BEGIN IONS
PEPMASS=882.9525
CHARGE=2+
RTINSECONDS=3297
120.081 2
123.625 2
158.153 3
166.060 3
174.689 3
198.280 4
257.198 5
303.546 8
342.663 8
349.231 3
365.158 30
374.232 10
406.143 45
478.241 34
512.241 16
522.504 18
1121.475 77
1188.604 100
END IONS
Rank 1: (+27.99)-HAQIVPGGGAIEMELSK, 0.40
Assigned peaks: 166.060 b1; 365.158 b3; 478.241 b4; 1188.604 y12

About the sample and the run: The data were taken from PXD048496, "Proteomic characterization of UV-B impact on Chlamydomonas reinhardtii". Sample species: Chlamydomonas reinhardtii. The proteins were cleaved with trypsin. Instrument for these spectra: Q Exactive HF.